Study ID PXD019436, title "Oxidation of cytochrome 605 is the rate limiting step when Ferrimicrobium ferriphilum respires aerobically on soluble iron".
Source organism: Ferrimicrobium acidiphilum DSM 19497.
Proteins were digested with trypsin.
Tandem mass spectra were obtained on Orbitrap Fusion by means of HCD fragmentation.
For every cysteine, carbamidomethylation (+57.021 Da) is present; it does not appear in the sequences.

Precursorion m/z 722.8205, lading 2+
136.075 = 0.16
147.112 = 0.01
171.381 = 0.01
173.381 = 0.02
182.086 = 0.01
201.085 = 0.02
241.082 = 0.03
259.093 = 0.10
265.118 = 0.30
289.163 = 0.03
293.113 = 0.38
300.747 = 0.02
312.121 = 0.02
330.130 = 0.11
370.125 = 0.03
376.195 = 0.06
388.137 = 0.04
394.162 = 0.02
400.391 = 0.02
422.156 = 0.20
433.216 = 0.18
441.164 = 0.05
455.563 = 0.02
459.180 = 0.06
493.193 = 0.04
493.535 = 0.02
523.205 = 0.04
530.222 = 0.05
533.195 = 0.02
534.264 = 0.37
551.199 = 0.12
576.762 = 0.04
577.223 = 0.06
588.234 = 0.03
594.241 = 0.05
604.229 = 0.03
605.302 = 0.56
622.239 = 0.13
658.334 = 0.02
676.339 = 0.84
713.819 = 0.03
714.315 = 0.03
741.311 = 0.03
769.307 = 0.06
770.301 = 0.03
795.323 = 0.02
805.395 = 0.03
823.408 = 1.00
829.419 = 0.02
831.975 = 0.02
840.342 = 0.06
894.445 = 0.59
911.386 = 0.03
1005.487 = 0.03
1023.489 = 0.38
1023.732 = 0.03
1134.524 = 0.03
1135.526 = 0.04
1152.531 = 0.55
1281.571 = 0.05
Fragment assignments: 289.163: y3+ +GGR, 376.195: y4+ +S, 433.216: y5+ +G, 534.264: y6+ +T, 605.302: y7+ +A, 676.339: y8+ +A, 823.408: y9+ +F, 894.445: y10+ +A, 1023.489: y11+ +E, 1152.531: y12+ +E, 1281.571: y13+ +E, 293.113: b2+ +YE, 422.156: b3+ +E, 551.199: b4+ +E, 622.239: b5+ +A, 769.307: b6+ +F, 840.342: b7+ +A, 911.386: b8+ +A, 658.334: y8-H2O+, 805.395: y9-H2O+, 1005.487: y11-H2O+, 1134.524: y12-H2O+, 604.229: b5-H2O+, 265.118: a2+, 394.162: a3+, 523.205: a4+, 594.241: a5+, 741.311: a6+, 713.819: prec-H2O++, 714.315: prec-NH3++, 241.082: int EE-H2O, 259.093: int EE, 312.121: int EEA-H2O, 330.130: int EEA, 370.125: int EEE-H2O, 388.137: int EEE, 136.075: imm Y, 1135.526: y12-H2O+ iso1
Call: YEEEAFAATGSGGR (prob. 0.99)
Chemical formula: C61H89N17O24 | Taxon: Ferrimicrobium acidiphilum | Observed mass: 1443.626 Da | Order taken from the database: G12-R14